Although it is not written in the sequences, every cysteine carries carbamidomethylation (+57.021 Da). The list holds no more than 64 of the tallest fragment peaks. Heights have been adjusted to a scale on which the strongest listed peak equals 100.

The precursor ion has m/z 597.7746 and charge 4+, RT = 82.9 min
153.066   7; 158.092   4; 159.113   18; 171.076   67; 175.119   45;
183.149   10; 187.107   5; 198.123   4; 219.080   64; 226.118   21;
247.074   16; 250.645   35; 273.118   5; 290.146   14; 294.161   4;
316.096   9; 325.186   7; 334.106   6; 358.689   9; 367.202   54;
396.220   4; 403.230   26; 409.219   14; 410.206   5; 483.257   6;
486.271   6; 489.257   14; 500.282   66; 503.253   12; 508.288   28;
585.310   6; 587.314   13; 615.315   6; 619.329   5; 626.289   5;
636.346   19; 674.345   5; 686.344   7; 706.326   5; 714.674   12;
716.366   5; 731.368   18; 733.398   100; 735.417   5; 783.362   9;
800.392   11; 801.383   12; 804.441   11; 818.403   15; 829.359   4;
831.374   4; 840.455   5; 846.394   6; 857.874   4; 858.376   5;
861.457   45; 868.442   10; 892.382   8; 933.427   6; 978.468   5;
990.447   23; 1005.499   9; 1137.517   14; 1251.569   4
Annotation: y1 +R at 175.12 | y2 +D at 290.15 | y3 +I at 403.23 | y4 +P at 500.28 | y4++ at 250.65 | y5 +S at 587.31 | y5++ at 294.16 | y6 +S at 674.35 | y7 +G at 731.37 | y8 +D at 846.39 | y9 +S at 933.43 | y10 +G at 990.45 | y11 +F at 1137.52 | y19+++ at 714.67 | b2 +DM at 247.07 | b3 +S at 334.11 | b7 at 831.37 | b10 +PWH at 1251.57 | b10++ at 626.29 | b14++ at 829.36 | b15++ +G at 857.87 | y1-NH3 at 158.09 | y2-NH3 at 273.12 | y4-NH3 at 483.26 | b3-H2O at 316.10 | b16-H2O++ at 892.38 | a2 at 219.08 | int(SV-CO) at 159.11 | int(SV) at 187.11 | b15++ isotope at 858.38
Best candidate: DMSVQNRPWHFGSDGSSPIDR
Reliability: 99%
Molecular formula: C101H150N32O34S
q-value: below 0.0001
From protein: Lipoprotein, putative (SPO0076, Q5LWN5)
Residues: 85-105
Neutral mass: 2387.069 Da
Residues the ladder does not order: D1-M2, V4-R7, P8-H10
Likely interfering peptide: EFKVEANIGAPQVAYR (3+, m/z 597.98): y3 at 409.22 | y4 at 508.29 | y5 at 636.35 | y6 at 733.40 | y7 at 804.44 | b7 at 818.40 | y8 at 861.46

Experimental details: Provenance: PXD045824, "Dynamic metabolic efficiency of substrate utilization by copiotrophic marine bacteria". Organisms in this study: Alteromonas macleodii and Ruegeria pomeroyi DSS-3. Conditions of this sample: strain: DSS-3; material: cells; medium: acetate. Protein digestion was performed with trypsin. The measurements were made on Orbitrap Fusion.